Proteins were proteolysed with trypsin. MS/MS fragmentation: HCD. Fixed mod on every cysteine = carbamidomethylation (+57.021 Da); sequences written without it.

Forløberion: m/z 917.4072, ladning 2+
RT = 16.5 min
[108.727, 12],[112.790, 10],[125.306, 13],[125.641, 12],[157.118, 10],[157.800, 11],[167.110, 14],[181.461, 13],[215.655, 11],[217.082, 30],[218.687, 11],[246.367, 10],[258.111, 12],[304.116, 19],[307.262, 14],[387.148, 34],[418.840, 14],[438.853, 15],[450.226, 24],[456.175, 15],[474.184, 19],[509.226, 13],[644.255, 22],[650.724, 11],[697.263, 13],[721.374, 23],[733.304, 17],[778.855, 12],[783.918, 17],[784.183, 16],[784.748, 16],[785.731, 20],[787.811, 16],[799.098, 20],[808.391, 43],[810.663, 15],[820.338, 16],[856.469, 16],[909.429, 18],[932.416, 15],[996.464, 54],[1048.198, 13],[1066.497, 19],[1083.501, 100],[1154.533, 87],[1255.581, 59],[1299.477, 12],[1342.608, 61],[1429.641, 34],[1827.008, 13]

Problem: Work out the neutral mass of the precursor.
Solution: 1832.800 Da, i.e. (m/z − 1.00728) × 2.

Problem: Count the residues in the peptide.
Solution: 18 amino acid residues.

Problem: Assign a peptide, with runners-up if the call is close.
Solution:
1. TDSTSSTASSTSNR[Deamidated]SSTR	0.99

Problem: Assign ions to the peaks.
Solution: 450.226 [y4], 808.391 [y7], 909.429 [y8], 996.464 [y9], 1083.501 [y10], 1154.533 [y11], 1255.581 [y12], 1342.608 [y13], 1429.641 [y14], 217.082 [b2], 304.116 [b3], 387.148 [b4-H2O], 474.184 [b5-H2O], 733.304 [b8-H2O], 820.338 [b9-H2O]